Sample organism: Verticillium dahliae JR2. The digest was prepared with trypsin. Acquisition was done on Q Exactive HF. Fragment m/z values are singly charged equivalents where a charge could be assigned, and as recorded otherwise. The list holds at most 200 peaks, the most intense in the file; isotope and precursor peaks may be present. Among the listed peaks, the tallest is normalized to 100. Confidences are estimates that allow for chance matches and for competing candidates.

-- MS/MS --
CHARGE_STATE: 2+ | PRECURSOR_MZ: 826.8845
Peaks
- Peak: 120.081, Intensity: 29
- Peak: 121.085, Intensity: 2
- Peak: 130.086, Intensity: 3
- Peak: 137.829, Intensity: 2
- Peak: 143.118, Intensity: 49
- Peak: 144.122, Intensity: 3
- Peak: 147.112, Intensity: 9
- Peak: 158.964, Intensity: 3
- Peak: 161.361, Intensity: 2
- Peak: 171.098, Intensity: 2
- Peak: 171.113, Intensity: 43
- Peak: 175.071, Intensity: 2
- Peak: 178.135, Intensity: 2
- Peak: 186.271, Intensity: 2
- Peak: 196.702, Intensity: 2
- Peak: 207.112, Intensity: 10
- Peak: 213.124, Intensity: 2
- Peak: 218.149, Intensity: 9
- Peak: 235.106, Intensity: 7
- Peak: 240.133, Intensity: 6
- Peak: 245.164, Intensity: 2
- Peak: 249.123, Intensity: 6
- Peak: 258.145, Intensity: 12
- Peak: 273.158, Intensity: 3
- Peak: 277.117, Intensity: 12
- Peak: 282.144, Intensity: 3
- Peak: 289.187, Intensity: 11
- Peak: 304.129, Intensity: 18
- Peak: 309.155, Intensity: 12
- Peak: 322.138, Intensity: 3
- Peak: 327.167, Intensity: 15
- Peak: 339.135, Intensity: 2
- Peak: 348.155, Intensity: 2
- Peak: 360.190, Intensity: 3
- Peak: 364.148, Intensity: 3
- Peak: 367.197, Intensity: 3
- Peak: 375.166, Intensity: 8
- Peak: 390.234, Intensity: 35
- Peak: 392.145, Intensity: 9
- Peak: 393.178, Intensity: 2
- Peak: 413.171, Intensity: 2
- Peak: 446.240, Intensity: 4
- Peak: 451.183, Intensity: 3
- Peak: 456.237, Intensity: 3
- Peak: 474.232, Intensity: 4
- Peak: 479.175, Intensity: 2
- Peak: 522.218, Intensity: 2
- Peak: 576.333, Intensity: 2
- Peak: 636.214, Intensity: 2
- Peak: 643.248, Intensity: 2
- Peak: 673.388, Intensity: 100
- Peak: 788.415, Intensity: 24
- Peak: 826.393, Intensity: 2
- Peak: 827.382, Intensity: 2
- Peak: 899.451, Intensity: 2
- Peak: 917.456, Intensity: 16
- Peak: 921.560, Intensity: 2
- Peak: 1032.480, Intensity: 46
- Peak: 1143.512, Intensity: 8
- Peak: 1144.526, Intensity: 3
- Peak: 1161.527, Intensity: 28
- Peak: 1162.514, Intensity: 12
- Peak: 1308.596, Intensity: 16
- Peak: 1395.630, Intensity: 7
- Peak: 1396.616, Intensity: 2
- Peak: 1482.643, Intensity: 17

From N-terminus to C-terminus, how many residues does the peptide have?
It contains 16 residues.

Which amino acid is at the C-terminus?
K, that is, lysine.

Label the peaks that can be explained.
147.112: y1 +K | 218.149: y2 +A | 289.187: y3 +A | 390.234: y4 +T | 576.333: y6 +SV | 673.388: y7 +P | 788.415: y8 +D | 917.456: y9 +E | 1032.480: y10 +D | 1161.527: y11 +E | 1308.596: y12 +F | 1395.630: y13 +S | 1482.643: y14 +S | 171.113: b2 +AV | 258.145: b3 +S | 130.086: y1-NH3 | 899.451: y9-H2O | 1143.512: y11-H2O | 240.133: b3-H2O | 327.167: b4-H2O | 474.232: b5-H2O | 143.118: a2 | 175.071: int(SS) | 207.112: int(SF-CO) | 235.106: int(SF) | 249.123: int(FE-CO) | 277.117: int(FE) | 304.129: int(SSF-H2O) | 322.138: int(SSF) | 364.148: int(SFE) | 392.145: int(FED) | 451.183: int(SSFE) | 479.175: int(SFED) | 120.081: imm(F) | 121.085: imm(F) 13C | 144.122: a2 13C

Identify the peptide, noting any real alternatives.
AVSSFEDEDPSVTAAK (prob. 99%)

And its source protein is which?
Aspartate--tRNA ligase, cytoplasmic (BJF96_g3800, A0A2J8C7E0), residues 214 to 229.

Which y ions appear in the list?
y1, y2, y3, y4, y6, y7, y8, y9, y10, y11, y12, y13 and y14.

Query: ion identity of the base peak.
Peak at m/z 673.388, assigned y7: the last 7 residues (PSVTAAK), charge 1+.

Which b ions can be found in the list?
b2 and b3.